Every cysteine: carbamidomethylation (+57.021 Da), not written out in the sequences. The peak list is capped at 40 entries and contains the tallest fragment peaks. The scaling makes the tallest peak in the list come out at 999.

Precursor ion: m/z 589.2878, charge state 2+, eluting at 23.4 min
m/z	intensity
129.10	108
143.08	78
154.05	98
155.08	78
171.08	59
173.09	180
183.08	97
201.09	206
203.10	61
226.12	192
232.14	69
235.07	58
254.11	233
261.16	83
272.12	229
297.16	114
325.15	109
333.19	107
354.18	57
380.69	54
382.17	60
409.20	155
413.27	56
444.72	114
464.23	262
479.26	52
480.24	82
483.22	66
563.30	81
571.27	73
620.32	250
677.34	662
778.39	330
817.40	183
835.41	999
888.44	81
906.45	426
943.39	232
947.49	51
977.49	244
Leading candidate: EAAAGTGGVMTGR (99%)
Monoisotopic mass: 1176.5557 Da; Explained intensity: 80%; Backbone bonds with an ion: 10 of 12; From protein: Plasminogen activator inhibitor 2 (SERPINB2, P05120); Location: 368-380; Organism: Homo sapiens; Precursor neutral mass: 1176.561 Da; Order not fixed by the main ion series: E1-A2, G12-R13
Fragment assignments:
- 143.08: int(AA)
- 173.09: a2
- 183.08: b2-H2O
- 201.09: b2
- 232.14: y2
- 254.11: b3-H2O
- 272.12: b3
- 325.15: b4-H2O
- 333.19: y3
- 380.69: y8-H2O++
- 382.17: b5-H2O
- 409.20: y9-H2O++
- 444.72: y10-H2O++
- 464.23: y4
- 480.24: y11-H2O++
- 483.22: b6-H2O
- 563.30: y5
- 620.32: y6
- 677.34: y7
- 778.39: y8
- 817.40: y9-H2O
- 835.41: y9
- 888.44: y10-H2O
- 906.45: y10
- 977.49: y11

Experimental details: The biological source of the sample is Homo sapiens. Precursor fragmentation: HCD.